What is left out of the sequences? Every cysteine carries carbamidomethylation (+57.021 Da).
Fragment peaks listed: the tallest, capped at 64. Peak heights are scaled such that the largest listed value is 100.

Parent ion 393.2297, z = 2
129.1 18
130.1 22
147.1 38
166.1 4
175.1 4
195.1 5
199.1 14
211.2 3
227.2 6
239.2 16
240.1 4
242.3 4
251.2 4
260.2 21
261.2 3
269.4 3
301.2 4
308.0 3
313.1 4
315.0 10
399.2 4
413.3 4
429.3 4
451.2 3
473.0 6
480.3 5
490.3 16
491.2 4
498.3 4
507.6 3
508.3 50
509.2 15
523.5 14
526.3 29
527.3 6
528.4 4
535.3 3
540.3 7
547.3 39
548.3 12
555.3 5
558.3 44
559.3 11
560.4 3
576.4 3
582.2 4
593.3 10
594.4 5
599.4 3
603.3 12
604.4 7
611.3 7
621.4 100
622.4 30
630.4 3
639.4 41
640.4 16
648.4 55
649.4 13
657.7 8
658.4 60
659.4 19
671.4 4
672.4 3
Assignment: HTSSIIK
Estimated probability: 98%
Molecular formula: C34H60N10O11 | Calculated monoisotopic mass: 784.4443 Da | Precursor error: +0.7 ppm | Matched intensity: 61% | Protein's organism: Bdellovibrio bacteriovorus | Measured neutral mass: 784.445 Da
Identified fragments:
129.1 18 y1-18
130.1 22 y1-17
147.1 38 y1
166.1 4 ?
175.1 4 ?
195.1 5 ?
199.1 14 ?
211.2 3 a2
227.2 6 ?
239.2 16 b2
240.1 4 ?
242.3 4 y2-18
251.2 4 ?
260.2 21 y2
261.2 3 ?
269.4 3 ?
301.2 4 ?
308.0 3 ?
313.1 4 ?
315.0 10 ?
399.2 4 ?
413.3 4 b4
429.3 4 ?
451.2 3 ?
473.0 6 ?
480.3 5 ?
490.3 16 ?
491.2 4 ?
498.3 4 ?
507.6 3 ?
508.3 50 b5-18
509.2 15 b5-18+i
523.5 14 ?
526.3 29 b5
527.3 6 b5+i
528.4 4 ?
535.3 3 ?
540.3 7 ?
547.3 39 y5
548.3 12 y5+i
555.3 5 ?
558.3 44 ?
559.3 11 ?
560.4 3 ?
576.4 3 ?
582.2 4 ?
593.3 10 ?
594.4 5 ?
599.4 3 ?
603.3 12 ?
604.4 7 ?
611.3 7 ?
621.4 100 b6-18
622.4 30 b6-18+i
630.4 3 y6-18
639.4 41 b6
640.4 16 b6+i
648.4 55 y6
649.4 13 y6+i
657.7 8 ?
658.4 60 ?
659.4 19 ?
671.4 4 ?
672.4 3 ?

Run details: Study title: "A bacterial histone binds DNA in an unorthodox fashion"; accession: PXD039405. The sample: organism: Bdellovibrio bacteriovorus; material: cells; extract: sucrose gradient top fraction (soluble cytosolic proteins); method: LTQ Orbitrap Velos, CID, 120 min stepped gradient. The digestion used trypsin. Fragmented by CID. Fragment tolerance: 0.5 m/z.